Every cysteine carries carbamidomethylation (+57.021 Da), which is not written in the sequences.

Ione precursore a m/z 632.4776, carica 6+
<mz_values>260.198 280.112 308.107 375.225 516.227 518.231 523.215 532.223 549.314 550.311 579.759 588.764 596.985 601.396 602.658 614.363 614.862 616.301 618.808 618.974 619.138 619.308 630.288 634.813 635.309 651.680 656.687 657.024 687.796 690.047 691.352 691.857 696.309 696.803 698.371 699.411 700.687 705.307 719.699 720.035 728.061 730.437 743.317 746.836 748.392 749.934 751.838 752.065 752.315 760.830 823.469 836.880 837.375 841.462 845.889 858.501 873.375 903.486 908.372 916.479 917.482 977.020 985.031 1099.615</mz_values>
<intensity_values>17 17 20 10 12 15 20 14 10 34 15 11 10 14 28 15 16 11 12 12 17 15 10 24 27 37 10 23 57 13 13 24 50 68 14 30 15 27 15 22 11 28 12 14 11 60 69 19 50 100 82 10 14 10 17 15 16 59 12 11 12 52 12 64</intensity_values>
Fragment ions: y9 = 1099.615 | y9(2+) = 550.311 | y10(2+) +K = 614.363 | y12(2+) +GL = 699.411 | y13(2+) +T = 749.934 | y14(2+) +F = 823.469 | y14(3+) = 549.314 | y15(2+) +C = 903.486 | y15(3+) = 602.658 | y16(2+) +F = 977.020 | y16(3+) = 651.680 | y17(3+) +M[Oxidation] = 700.687 | y18(3+) +G = 719.699 | b9(2+) = 532.223 | b10(2+) +I = 588.764 | b12(2+) +TD = 696.803 | b13(2+) +Q = 760.830 | b15(2+) +IG = 845.889 | b8-18 = 908.372 | b9-18(2+) = 523.215 | b10-18(2+) = 579.759 | b11-18(2+) = 630.288 | b12-18(2+) = 687.796 | b13-17(2+) = 752.315 | b15-18(2+) = 836.880 | b15-17(2+) = 837.375 | internal FC-28 = 280.112 | internal FC = 308.107 | y10(2+) 13C = 614.862 | y18(3+) 13C = 720.035
Ranking:
- EGSSHNWQHITDQIGM[Oxidation]FCFTGLKPEQVERLTK, probability 0.90
Chemical formula: C165H253N47O52S2
Precursor error: +4.8 ppm
Explained intensity: 61%
Species: Mus musculus

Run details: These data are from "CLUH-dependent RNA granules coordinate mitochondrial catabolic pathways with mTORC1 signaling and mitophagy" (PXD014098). Taxonomy: Mus musculus. Experimental condition: material: primary hepatocytes; genotype: liver-specific Cluh knockout. enzyme=trypsin. Run on Q Exactive, fragmented with HCD.